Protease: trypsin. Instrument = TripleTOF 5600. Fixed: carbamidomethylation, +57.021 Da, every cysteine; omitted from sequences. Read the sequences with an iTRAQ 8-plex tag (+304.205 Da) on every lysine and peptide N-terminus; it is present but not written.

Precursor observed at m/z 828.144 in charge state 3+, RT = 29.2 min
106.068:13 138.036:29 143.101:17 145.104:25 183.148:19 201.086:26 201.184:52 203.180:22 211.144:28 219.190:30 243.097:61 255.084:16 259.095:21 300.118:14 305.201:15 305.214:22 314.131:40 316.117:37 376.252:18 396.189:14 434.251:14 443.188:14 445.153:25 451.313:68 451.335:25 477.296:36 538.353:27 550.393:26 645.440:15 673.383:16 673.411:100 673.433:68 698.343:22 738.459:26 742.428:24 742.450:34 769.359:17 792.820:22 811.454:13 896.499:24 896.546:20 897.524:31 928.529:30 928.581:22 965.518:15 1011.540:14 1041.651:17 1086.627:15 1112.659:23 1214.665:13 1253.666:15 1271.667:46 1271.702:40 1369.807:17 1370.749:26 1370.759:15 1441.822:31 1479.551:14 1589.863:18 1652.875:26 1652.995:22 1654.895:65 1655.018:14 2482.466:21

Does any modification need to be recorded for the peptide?
None to report.

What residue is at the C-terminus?
K = lysine.

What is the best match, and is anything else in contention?
#1 ATPVPSTQQGVALVSGFSK (0.99)

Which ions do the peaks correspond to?
673.411  b(4)
451.313  y(1)
1271.702  b(10)
477.296  b(2)
742.450  y(4)
1441.822  b(12)
928.529  y(6)
538.353  y(2)
896.499  y(15)-18^2+
1112.659  y(8)
305.214  whole tag
376.252  b(1)
1086.627  b(8)
1253.666  b(10)-18
1370.759  b(11)
811.454  y(5)-18
1214.665  b(9)

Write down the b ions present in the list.
b1, b2, b4, b8, b9, b10, b11 and b12.